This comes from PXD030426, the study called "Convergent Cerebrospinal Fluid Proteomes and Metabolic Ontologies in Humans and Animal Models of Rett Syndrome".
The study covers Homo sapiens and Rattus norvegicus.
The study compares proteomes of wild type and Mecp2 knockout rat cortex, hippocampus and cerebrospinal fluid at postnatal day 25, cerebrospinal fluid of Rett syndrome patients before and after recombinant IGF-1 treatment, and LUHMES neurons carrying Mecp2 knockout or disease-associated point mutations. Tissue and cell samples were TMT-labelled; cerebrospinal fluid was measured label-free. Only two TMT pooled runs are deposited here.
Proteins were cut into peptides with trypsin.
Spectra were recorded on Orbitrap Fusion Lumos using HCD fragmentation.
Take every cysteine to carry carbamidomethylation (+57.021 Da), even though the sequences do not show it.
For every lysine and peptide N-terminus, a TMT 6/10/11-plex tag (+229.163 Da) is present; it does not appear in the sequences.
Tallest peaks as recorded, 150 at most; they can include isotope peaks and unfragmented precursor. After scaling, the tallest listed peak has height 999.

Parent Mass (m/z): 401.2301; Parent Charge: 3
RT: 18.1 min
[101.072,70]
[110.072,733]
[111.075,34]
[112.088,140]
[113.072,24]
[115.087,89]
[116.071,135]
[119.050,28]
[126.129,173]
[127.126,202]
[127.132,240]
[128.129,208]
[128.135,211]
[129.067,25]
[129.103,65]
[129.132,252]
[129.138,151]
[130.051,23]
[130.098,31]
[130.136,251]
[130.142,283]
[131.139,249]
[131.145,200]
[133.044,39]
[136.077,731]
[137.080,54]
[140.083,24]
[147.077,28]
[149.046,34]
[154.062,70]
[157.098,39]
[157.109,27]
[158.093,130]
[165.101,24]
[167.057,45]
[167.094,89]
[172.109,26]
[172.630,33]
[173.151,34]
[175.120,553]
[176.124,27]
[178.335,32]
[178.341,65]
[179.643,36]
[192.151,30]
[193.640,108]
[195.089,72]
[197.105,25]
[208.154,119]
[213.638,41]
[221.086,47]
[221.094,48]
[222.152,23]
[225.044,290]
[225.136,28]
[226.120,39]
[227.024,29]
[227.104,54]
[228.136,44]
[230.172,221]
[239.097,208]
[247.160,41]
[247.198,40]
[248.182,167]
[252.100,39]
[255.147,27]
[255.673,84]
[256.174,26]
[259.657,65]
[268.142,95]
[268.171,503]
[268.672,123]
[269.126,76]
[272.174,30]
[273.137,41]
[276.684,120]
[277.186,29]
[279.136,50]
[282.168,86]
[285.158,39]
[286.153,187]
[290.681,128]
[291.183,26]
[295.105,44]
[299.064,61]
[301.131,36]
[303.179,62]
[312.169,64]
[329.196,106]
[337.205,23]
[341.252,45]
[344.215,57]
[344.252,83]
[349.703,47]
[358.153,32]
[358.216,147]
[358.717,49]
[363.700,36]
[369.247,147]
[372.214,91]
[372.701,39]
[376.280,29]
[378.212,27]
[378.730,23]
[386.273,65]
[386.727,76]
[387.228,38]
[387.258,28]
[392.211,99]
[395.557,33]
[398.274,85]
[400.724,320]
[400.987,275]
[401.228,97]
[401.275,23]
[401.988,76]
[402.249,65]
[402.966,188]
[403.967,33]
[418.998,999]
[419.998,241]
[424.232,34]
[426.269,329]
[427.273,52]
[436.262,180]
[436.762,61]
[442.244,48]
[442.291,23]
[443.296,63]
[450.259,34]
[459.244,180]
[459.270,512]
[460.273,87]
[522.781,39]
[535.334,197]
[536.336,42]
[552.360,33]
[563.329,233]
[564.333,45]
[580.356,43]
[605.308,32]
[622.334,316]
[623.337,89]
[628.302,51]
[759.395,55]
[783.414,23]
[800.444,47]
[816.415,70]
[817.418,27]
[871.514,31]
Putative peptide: RGHYGVQR 0.99
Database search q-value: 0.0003
Source protein: Insulin-like growth factor-binding protein 7 (IGFBP7, Q16270)
Residues: 198-205
Organism: Homo sapiens
Order not fixed by the main ion series: none
Ion assignments:
- 101.072: immonium Q
- 110.072: immonium H
- 111.075: immonium H iso1
- 112.088: immonium R-NH3
- 126.129: reporter
- 127.126: reporter
- 127.132: reporter
- 128.129: reporter
- 128.135: reporter
- 129.103: internal GV-CO
- 129.132: reporter
- 129.138: reporter
- 130.136: reporter
- 130.142: reporter
- 131.139: reporter
- 131.145: reporter
- 136.077: immonium Y
- 137.080: immonium Y iso1
- 157.098: internal GV
- 157.109: y1-H2O
- 158.093: y1-NH3
- 167.094: internal GH-CO
- 175.120: y1
- 176.124: y1 iso1
- 193.640: b1++
- 195.089: internal GH
- 213.638: b2-NH3++
- 221.094: internal YG
- 222.152: b2++
- 228.136: internal VQ
- 230.172: tag ion
- 273.137: internal HY-CO
- 282.168: b3-NH3++
- 285.158: internal GVQ
- 286.153: y2-NH3
- 290.681: b3++
- 291.183: b3++ iso1
- 301.131: internal HY
- 303.179: y2
- 358.153: internal GHY
- 363.700: b4-NH3++
- 372.214: b4++
- 386.273: b1
- 392.211: b5-NH3++
- 395.557: prec-NH3+++
- 426.269: b2-NH3
- 427.273: b2-NH3 iso1
- 442.244: y4-NH3
- 443.296: b2
- 450.259: b6++
- 459.270: y4
- 460.273: y4 iso1
- 552.360: a3
- 563.329: b3-NH3
- 564.333: b3-NH3 iso1
- 580.356: b3
- 605.308: y5-NH3
- 622.334: y5
- 623.337: y5 iso1
- 759.395: y6
- 783.414: b5-NH3
- 800.444: b5
- 816.415: y7
- 817.418: y7 iso1